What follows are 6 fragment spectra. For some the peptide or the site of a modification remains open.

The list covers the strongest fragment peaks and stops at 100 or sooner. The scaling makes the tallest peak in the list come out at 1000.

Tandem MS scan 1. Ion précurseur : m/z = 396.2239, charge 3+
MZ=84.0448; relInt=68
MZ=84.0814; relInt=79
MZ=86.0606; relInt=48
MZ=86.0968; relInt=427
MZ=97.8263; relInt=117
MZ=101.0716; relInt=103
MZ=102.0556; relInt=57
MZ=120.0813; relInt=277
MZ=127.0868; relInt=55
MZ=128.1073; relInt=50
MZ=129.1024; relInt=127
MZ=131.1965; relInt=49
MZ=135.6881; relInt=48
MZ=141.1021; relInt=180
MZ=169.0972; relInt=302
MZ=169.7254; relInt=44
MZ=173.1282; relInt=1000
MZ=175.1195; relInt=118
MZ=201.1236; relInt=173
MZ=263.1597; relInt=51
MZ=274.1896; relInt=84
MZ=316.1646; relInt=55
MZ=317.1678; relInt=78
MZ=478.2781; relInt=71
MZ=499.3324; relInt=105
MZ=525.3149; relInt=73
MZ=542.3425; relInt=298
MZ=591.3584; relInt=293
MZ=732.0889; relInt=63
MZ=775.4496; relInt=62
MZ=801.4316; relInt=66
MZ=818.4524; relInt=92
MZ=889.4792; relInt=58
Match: TVPAFEPK[Carbamyl]VR (confidence 0.90)
Interpreted peaks: Imm-E-H2O (84.04); Imm-E (102.06); Imm-F (120.08); int(PA-CO) (141.10); int(PA) (169.10); a2 (173.13); y1 (175.12); b2 (201.12); y4-NH3++ (263.16); y2 (274.19); int(PAF) (316.16); y4-NH3 (525.31); y4 (542.34); y6-NH3 (801.43); y6 (818.45)

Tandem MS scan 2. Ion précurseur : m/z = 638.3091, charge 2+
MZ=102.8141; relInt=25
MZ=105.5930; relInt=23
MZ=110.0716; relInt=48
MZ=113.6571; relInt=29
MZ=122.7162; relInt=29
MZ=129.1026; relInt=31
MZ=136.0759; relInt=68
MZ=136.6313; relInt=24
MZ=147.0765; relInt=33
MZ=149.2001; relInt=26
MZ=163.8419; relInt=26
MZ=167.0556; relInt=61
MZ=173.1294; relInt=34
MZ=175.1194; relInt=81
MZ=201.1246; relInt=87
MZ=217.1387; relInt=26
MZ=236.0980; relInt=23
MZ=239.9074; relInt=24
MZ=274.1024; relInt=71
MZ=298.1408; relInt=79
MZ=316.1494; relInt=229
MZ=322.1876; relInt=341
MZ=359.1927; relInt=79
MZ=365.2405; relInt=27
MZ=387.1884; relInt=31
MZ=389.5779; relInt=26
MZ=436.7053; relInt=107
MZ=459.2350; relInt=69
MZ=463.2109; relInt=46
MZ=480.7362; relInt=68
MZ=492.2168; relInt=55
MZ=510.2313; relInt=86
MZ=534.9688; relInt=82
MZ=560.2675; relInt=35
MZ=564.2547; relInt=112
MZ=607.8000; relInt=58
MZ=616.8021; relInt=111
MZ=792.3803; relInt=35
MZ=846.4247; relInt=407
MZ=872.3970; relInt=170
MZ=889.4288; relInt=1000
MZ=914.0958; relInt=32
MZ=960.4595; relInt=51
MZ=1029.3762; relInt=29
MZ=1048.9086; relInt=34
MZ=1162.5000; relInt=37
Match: ISDAPGK[Carbamyl]TQC[Carbamidomethyl]R (confidence 0.90)
Interpreted peaks: a2 (173.13); y1 (175.12); b2 (201.12); int(SDA) (274.10); b3-H2O (298.14); b3 (316.15); a4 (359.19); b4 (387.19); y7-NH3++ (436.71); y3 (463.21); y8++ (480.74); y4 (564.25); y6 (792.38); y7-NH3 (872.40); y7 (889.43); y8 (960.46)

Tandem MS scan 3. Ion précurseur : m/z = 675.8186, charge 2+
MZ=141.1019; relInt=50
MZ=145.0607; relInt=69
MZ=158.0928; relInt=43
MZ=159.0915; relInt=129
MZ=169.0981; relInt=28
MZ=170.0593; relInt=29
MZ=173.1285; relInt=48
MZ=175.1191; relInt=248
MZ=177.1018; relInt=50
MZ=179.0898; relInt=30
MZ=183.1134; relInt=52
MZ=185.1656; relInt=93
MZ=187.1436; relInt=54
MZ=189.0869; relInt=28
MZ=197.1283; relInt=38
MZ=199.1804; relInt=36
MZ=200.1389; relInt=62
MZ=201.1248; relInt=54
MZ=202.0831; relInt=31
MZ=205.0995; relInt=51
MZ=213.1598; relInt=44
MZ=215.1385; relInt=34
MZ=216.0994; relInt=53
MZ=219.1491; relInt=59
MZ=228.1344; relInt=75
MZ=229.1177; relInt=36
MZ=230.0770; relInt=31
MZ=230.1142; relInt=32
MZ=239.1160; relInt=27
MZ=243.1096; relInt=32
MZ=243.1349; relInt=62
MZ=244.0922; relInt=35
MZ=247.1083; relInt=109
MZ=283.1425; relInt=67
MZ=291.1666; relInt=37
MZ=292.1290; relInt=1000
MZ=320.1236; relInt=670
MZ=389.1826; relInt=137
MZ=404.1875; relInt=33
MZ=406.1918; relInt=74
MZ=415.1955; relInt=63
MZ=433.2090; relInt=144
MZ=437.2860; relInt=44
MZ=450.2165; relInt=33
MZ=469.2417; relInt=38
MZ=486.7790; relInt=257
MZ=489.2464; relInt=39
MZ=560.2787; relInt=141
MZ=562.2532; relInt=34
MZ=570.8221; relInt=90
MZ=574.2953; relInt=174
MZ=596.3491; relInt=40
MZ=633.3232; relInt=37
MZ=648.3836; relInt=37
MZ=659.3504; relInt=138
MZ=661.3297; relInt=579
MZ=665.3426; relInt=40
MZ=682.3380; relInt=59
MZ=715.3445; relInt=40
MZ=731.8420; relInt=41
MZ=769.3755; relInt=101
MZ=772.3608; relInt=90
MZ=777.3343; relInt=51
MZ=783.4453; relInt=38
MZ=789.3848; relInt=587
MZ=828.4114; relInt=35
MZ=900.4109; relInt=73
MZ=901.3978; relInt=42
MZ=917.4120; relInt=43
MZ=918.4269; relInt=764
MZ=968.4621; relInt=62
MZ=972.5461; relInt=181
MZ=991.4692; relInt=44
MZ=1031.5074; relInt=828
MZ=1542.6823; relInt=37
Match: D[Carbamidomethyl]FLEQSGLNDR (confidence 0.55); alternatively [Carbamidomethyl]-DFLEQSGLNDR (confidence 0.20)
Interpreted peaks (best match): a1 (145.06); y1-NH3 (158.09); y1 (175.12); int(LN-CO) (200.14); int(ND-CO) (202.08); int(LE-CO) (215.14); int(QS) (216.10); int(LN) (228.13); int(ND) (230.08); int(LE) (243.13); a2 (292.13); b2 (320.12); y3 (404.19); b3-H2O (415.20); b3 (433.21); b4 (562.25); y5 (574.30); y6 (661.33); y7-NH3 (772.36); b6 (777.33); y7 (789.38); y8-H2O (900.41); y8-NH3 (901.40); y8 (918.43); y9 (1031.51)

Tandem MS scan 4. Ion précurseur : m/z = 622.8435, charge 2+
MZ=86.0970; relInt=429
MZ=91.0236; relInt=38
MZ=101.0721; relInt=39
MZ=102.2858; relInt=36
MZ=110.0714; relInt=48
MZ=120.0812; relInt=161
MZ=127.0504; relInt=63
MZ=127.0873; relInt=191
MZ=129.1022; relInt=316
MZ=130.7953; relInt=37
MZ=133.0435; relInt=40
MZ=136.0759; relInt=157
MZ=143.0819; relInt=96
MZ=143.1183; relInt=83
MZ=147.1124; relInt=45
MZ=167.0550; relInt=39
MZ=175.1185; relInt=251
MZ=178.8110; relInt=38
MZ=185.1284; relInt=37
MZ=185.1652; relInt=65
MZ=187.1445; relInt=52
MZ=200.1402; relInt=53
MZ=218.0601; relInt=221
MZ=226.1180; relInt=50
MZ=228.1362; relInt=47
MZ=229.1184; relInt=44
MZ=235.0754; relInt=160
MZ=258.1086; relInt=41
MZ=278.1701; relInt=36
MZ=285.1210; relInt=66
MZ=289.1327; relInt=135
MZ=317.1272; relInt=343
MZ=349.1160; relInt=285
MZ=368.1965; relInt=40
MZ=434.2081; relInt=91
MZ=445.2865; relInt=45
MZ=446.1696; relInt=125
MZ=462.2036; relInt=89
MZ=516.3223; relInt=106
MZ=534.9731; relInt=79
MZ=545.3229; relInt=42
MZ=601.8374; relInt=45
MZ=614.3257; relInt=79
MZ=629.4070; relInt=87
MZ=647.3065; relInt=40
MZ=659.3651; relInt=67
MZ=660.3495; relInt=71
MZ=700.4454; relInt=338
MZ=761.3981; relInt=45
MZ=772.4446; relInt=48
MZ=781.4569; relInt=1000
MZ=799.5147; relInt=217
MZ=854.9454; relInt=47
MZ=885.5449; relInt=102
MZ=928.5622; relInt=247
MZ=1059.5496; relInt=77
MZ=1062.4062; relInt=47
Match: C[Carbamidomethyl]GVEVALAK[Carbamyl]VR (confidence 0.90)
Interpreted peaks: Imm-L/I (86.10); a1 (133.04); y1 (175.12); b2 (218.06); a3 (289.13); b3 (317.13); y3 (445.29); b4 (446.17); y4 (516.32); prec-NH3++ (614.33); y5 (629.41); y6 (700.45); y7 (799.51); y8 (928.56)

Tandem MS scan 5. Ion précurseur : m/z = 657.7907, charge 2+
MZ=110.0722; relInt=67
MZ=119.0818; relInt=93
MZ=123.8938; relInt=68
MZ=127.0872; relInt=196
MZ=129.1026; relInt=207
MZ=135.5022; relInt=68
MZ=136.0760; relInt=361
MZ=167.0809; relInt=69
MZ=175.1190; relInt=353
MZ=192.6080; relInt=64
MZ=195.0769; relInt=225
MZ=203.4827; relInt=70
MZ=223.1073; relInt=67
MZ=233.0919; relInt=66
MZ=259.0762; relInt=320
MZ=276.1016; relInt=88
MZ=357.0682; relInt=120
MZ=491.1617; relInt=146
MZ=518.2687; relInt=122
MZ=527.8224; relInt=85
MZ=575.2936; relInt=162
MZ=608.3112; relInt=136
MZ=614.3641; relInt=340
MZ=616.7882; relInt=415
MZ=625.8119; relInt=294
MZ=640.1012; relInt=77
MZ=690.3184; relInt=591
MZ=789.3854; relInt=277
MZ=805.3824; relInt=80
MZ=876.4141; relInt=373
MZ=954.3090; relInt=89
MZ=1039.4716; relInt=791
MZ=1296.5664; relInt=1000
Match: QM[Oxidation]YSVD[Carbamidomethyl]SAANR (confidence 0.70)
Interpreted peaks: Imm-Y (136.08); y1 (175.12); b2-NH3 (259.08); b2 (276.10); y5 (518.27); y6 (690.32); y7 (789.39); y8 (876.41); y9 (1039.47)

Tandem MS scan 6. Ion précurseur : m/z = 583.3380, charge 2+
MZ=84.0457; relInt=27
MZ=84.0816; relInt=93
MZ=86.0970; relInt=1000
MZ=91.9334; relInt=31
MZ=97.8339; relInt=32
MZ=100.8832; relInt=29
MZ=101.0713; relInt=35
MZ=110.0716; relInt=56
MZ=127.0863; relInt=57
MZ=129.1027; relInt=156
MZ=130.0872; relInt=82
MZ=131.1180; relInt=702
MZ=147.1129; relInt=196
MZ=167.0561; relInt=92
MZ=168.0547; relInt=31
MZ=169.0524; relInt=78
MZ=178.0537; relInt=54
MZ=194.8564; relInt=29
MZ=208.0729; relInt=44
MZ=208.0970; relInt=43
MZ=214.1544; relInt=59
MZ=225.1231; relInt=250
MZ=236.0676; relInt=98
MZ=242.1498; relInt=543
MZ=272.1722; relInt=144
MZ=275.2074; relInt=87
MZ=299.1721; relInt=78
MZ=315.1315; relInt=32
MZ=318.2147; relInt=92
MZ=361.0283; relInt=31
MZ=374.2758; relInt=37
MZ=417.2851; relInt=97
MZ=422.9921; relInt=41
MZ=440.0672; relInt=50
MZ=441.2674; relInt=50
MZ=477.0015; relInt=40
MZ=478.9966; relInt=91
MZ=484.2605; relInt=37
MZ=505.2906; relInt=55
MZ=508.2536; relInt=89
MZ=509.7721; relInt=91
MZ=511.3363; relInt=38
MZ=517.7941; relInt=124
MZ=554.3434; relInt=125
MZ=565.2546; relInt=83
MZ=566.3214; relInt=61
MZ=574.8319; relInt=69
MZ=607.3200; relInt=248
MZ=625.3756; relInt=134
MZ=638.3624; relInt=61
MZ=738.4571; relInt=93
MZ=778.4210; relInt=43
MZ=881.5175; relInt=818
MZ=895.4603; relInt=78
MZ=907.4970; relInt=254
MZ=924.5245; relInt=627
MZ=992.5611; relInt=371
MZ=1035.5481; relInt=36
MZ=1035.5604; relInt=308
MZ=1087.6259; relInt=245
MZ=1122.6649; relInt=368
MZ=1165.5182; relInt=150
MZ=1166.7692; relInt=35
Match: LQGEIAHVK[Carbamyl]K (confidence 0.80)
Interpreted peaks: Imm-E-H2O (84.05); Imm-K-NH3 (84.08); Imm-L/I (86.10); Imm-Q (101.07); Imm-H (110.07); y1-H2O (129.10); y1-NH3 (130.09); y1 (147.11); a2 (214.15); b2-NH3 (225.12); b2 (242.15); b3 (299.17); int(QGE) (315.13); y2 (318.21); y3 (417.29); y9-H2O++ (517.79); y4 (554.34); prec-NH3++ (574.83); y5 (625.38); y6 (738.46); y8-NH3 (907.50); y8 (924.52); y9-NH3 (1035.56)

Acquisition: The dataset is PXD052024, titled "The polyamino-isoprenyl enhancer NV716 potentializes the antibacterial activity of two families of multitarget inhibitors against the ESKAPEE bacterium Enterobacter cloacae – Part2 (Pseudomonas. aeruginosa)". In terms of species, the sample is from Pseudomonas aeruginosa BWHPSA046. Proteins were cut into peptides with trypsin. The instrument was Q Exactive Plus. Processing: isotope clusters collapsed and converted to charge 1; other peaks left as measured.